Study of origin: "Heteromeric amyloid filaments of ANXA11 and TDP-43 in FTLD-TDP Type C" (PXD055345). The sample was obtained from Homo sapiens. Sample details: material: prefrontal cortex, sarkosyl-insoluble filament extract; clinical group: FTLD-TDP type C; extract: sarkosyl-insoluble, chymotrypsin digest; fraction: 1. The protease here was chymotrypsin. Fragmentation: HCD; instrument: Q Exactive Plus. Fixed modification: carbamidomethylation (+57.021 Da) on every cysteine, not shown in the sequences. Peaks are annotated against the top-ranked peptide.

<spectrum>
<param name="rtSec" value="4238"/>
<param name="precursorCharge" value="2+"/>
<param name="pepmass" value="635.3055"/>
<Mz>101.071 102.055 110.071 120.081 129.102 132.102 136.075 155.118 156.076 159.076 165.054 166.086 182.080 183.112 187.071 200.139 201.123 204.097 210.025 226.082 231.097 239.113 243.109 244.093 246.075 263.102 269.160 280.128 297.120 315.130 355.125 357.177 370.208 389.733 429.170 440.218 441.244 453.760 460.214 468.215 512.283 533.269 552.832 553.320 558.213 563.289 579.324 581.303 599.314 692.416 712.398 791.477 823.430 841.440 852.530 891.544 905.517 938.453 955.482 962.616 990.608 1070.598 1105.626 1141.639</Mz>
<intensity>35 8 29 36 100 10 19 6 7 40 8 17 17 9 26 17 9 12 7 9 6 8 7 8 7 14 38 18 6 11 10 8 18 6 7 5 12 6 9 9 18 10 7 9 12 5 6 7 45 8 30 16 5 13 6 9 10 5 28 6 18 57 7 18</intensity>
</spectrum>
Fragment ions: {"y1": 132.102, "y2": 269.160, "y3": 370.208, "y4": 441.244, "y5": 512.283, "y6": 599.314, "y7": 712.398, "y8": 841.440, "y9": 955.482, "b2": 187.071, "b3": 315.130, "b4": 429.170, "b5": 558.213, "y6-H2O": 581.303, "y8-H2O": 823.430, "y9-NH3": 938.453, "y10-H2O^2": 533.269, "b3-H2O": 297.120, "a2": 159.076, "int. NEL": 357.177, "Imm-Q": 101.071, "Imm-E": 102.055, "Imm-H": 110.071}
Candidate: DAQNELSAATHL [99%]
PTMs: none
Formula: C52H84N16O21
Calculated mass: 1268.5997 Da
Precursor error: -2.6 ppm
Matched intensity: 43%
Bond coverage: 10 of 11
Source protein: DCC-interacting protein 13-alpha (APPL1, Q9UKG1)
Protein positions: 49-60
Protein's organism: Homo sapiens
Measured neutral mass: 1268.596 Da
Further peaks fit a co-eluting peptide: KAPIRPDIVNF (2+), giving y1 166.086, b2 200.139, y2 280.128, b8 891.544, b9 990.608, y9 1070.598, y10 1141.639